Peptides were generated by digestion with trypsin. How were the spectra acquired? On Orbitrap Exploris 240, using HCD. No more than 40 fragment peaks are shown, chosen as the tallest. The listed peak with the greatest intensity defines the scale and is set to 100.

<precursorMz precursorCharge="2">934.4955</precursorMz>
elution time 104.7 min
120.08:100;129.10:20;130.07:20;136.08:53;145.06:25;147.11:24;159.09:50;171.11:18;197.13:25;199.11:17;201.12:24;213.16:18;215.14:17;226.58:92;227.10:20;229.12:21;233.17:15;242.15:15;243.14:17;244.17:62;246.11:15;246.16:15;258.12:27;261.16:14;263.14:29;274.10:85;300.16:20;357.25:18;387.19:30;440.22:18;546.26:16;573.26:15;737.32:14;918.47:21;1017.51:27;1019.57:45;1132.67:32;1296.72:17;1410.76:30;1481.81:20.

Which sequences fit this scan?
1) SGELADYISEFVSLLPK (99%)

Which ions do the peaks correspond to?
120.08 (imm(F)), 129.10 (y(1)-18), 136.08 (imm(Y)), 145.06 (b(2)), 147.11 (y(1)), 201.12 (IS internal), 215.14 (EL-28 internal), 243.14 (EL internal), 244.17 (y(2)), 246.11 (a(3)), 274.10 (b(3)), 300.16 (GEL internal), 357.25 (y(3)), 387.19 (b(4)), 440.22 (b(5)-18), 1019.57 (y(9)), 1132.67 (y(10)), 1410.76 (y(12)), 1481.81 (y(13))

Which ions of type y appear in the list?
y1, y2, y3, y9, y10, y12 and y13.